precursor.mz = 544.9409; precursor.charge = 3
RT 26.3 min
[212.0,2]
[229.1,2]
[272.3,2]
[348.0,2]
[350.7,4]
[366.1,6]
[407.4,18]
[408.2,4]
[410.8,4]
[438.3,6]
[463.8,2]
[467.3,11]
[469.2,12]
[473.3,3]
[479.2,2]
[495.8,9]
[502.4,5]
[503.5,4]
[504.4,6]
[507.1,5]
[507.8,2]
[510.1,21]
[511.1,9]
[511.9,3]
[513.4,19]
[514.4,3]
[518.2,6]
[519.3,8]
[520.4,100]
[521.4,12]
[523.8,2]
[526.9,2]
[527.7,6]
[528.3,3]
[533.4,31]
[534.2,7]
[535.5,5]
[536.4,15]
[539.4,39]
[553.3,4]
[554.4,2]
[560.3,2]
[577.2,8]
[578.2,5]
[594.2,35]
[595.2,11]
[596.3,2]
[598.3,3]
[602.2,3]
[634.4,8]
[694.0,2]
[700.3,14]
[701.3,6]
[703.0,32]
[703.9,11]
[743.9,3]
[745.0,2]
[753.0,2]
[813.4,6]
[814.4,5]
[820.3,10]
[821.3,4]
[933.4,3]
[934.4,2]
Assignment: NNHIDPELFDKYK - almost certain, 99%
Monoisotopic mass: 1631.7944 Da
Bonds covered: 9 of 12
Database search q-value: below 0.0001
From protein: Citrate synthase (B2M23_17935, A0A1H0MUU0)
Organism: Eubacterium limosum
Measured neutral mass: 1631.801 Da
Order not shown by the fragments: P6-E7, K11-Y12
What each peak is: 229.1 -> b2 | 366.1 -> b3 | 407.4 -> y6++ | 438.3 -> y3 | 467.3 -> b8++ | 469.2 -> y11+++ | 479.2 -> b4 | 520.4 -> y8++ | 553.3 -> y4 | 554.4 -> y4 13C | 577.2 -> b5-NH3 | 594.2 -> b5 | 595.2 -> b5 13C | 598.3 -> b10++ | 634.4 -> y10++ | 700.3 -> y5 | 701.3 -> y5 13C | 703.0 -> y11++ | 743.9 -> b12++ | 813.4 -> y6 | 820.3 -> b7 | 821.3 -> b7 13C | 933.4 -> b8 | 934.4 -> b8 13C

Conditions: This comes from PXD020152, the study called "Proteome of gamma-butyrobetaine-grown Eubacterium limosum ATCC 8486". The specimen is from Eubacterium limosum. Cells lysed (RIPA, urea/thiourea), TCA precipitated, reduced, alkylated, trypsin digested; online 2D LC (high-pH C18 in 8 fractions, then low-pH C18) on Orbitrap Fusion, data-dependent MS/MS. Enzymatic digestion was performed using trypsin. The spectra were recorded on Orbitrap Fusion. Fragments were measured at unit resolution, so match them within 0.5 m/z.